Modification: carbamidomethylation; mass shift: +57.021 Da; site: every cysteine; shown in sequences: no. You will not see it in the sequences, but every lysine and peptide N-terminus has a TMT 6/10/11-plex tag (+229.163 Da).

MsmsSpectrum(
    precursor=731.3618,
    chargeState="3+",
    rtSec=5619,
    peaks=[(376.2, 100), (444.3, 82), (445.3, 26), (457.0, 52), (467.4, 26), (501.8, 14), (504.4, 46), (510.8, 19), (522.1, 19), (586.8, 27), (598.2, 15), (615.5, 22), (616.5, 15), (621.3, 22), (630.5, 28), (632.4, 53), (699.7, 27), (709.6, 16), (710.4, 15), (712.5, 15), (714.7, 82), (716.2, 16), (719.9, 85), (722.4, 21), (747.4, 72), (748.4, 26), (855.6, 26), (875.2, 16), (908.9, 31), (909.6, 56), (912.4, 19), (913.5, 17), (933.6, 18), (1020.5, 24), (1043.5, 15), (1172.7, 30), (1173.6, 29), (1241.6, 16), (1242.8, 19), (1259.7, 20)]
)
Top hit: DVPGQEGMESWDQQK [99%]
Mods: only the fixed ones | Elemental formula: C88[13C]8H148N22[15N]2O32S | Monoisotopic mass: 2191.0621 Da | Mass error: +0.7 ppm | Explained intensity: 73% | Bonds covered: 11 of 14 | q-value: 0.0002 | Source protein: Translation machinery-associated protein 46 (PAPYR_2783, A0ABQ8UT89) | Precursor neutral mass: 2191.064 Da | Order taken from the database: D1-V2, P3-G4, Q5-E6
Fragment ions: 376.2 [y_1]; 444.3 [b_2]; 714.7 [b_11-H2O 2+]; 747.4 [y_4]; 632.4 [y_3]; 457.0 [b_7 2+]; 504.4 [y_2]; 908.9 [b_14 2+]; 1172.7 [b_9]; 630.5 [b_10 2+]; 586.8 [b_9 2+]; 467.4 [y_5 2+]; 855.6 [b_6]; 748.4 [y_4 M+1]; 445.3 [b_2 M+1]; 1020.5 [y_6]; 615.5 [y_3-NH3]; 621.3 [b_10-H2O 2+]; 1259.7 [b_10]; 510.8 [y_6 2+]; 522.1 [b_8 2+]; 912.4 [b_7]; 933.6 [y_5]; 875.2 [y_13 2+]; 1241.6 [b_10-H2O]; 1043.5 [b_8]; 598.2 [b_4]

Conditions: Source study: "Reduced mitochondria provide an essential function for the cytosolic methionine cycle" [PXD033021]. organism=Paratrimastix pyriformis. Recorded for this sample: material: cells; tmt channels: differential centrifugation subcellular fractions (LOPIT). Digest: trypsin. Instrument: Orbitrap Fusion (fragmentation by CID). Fragment tolerance: 0.5 m/z.